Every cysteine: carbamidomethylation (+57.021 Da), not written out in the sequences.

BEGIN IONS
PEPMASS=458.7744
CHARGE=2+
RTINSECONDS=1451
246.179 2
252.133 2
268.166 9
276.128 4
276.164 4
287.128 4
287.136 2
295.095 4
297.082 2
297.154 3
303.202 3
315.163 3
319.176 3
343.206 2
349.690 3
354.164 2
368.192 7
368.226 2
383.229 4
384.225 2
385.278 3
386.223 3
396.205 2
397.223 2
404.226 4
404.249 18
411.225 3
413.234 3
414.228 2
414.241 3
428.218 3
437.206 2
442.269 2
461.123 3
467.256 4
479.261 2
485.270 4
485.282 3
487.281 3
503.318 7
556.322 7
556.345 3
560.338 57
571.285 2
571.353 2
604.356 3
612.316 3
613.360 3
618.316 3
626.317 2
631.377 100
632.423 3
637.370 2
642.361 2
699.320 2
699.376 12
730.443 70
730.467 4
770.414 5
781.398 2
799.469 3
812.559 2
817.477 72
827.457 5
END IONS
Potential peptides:
1. VSVAGVTGVK: very high
Monoisotopic mass: 915.5389 Da
Error: -5.1 ppm
Bond coverage: 8 of 9
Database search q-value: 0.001
From protein: Tryptophan synthase alpha chain (trpA, B8H661)
Taxon: Caulobacter vibrioides
Termini: one end was not made by the enzyme
Order taken from the database: V9-K10
Fragment annotation: y2 at 246.179, b3-18 at 268.166, y3 at 303.202, SVAG internal at 315.163, y4 at 404.249, y5 at 503.318, y6 at 560.338, y7-18 at 613.360, y7 at 631.377, y8 at 730.443, y9-18 at 799.469, y9 at 817.477

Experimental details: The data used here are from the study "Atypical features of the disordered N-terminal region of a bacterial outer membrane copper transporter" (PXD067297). The origin of the sample is Caulobacter vibrioides NA1000. Conditions of this sample: strain: NA1000; medium: PYE. Proteins were digested with trypsin. Acquisition was done on timsTOF Pro.